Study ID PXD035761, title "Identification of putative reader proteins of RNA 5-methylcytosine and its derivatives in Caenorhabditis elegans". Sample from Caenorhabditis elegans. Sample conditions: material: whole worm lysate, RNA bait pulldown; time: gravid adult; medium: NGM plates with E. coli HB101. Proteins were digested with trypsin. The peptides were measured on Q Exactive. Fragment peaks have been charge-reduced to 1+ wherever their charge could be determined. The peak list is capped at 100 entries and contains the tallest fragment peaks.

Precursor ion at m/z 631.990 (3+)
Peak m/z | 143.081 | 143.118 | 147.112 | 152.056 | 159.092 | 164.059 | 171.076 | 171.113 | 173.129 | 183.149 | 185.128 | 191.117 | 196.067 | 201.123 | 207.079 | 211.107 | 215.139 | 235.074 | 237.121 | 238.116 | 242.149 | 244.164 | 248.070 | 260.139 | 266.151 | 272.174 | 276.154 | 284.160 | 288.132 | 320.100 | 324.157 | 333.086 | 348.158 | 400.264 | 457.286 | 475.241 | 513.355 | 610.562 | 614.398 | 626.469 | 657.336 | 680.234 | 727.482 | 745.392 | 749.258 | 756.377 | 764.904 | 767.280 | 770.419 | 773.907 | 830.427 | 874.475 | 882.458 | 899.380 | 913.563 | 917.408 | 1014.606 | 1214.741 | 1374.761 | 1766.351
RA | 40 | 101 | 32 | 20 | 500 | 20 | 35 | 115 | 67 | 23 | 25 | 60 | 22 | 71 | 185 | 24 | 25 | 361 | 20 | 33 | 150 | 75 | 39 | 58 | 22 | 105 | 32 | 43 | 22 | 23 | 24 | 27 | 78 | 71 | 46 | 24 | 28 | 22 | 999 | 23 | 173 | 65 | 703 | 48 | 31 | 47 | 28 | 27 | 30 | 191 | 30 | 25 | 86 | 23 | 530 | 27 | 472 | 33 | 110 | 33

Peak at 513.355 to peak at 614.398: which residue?
With a residue mass of 101.048, threonine (T) matches the gap of 101.043.

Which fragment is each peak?
y1 = 147.112, y2 = 244.164, y3 = 400.264, y4 = 513.355, y5 = 614.398, y6 = 727.482, y7 = 913.563, y7^2 = 457.286, y8 = 1014.606, y10 = 1214.741, y11 = 1374.761, y12^2 = 745.392, y13^2 = 773.907, b2 = 235.074, b3 = 348.158, b6 = 680.234, b7 = 767.280, y13-18^2 = 764.904, b2-64 = 171.076, b3-64 = 284.160, b7-18 = 749.258, b9-64 = 917.408, a2 = 207.079, LG-28 internal = 143.118, LG internal = 171.113, SL-28 internal = 173.129, SL internal = 201.123, LT internal = 215.139, C[+57.0215]S internal = 248.070, TW-28 internal = 260.139, TW internal = 288.132, GN[+0.9840]C[+57.0215] internal = 333.086, imm(W) = 159.092

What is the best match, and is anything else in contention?
M[+15.9949]SLGN[+0.9840]C[+57.0215]SLTWITIRPK [0.99]

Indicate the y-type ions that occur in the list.
y1, y2, y3, y4, y5, y6, y7, y8, y10, y11, y12 and y13.

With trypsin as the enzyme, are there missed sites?
None present.

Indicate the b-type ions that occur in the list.
b2, b3, b6 and b7.

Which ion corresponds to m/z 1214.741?
m/z 1214.741 corresponds to y10, i.e. the last 10 residues (SLTWITIRPK), charge 1+.